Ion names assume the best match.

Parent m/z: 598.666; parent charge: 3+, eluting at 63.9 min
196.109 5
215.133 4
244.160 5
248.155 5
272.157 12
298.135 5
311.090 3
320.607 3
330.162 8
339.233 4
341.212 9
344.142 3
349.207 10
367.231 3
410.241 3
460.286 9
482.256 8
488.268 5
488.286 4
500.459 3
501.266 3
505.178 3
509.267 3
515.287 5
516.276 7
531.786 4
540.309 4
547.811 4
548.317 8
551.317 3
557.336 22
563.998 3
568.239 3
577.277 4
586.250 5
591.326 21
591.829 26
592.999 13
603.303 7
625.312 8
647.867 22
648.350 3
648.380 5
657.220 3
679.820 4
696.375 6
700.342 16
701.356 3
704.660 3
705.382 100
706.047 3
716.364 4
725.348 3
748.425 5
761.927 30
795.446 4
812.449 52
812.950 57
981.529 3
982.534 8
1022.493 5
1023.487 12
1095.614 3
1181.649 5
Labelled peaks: 248.16 is y2 | 349.21 is y3 | 625.31 is y5 | 795.45 is y6 | 981.53 is y7 | 547.81 is y8^2 | 1181.65 is y9 | 591.33 is y9^2 | 647.87 is y10^2 | 705.38 is y11^2 | 761.93 is y12^2 | 812.45 is y13^2 | 272.16 is b3 | 696.38 is y11-H2O^2 | 367.23 is b4-H2O | 482.26 is b5-H2O | 244.16 is a3 | 593.00 is prec-NH3^3 | 330.16 is internal TID | 557.34 is internal SLWK[Trimethyl] | 591.83 is y9^2 M+1 | 812.95 is y13^2 M+1
Candidate: GITIDISLWK[Trimethyl]FETTK (0.90)
Mods: trimethylation on K10
Molecular formula: C85H136N18O24
Intensity explained: 68%
Protein: Elongation factor 1-alpha 2 (EEF1A2, Q05639)
Protein positions: 70-84
Taxon: Homo sapiens

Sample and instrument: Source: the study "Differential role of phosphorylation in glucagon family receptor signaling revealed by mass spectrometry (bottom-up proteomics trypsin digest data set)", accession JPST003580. Species of origin: Homo sapiens. Experimental condition: strain: FreeStyle 293-F; material: cells; treatment: vehicle (DMSO); time: 10 min. Peptides were produced with trypsin as the protease.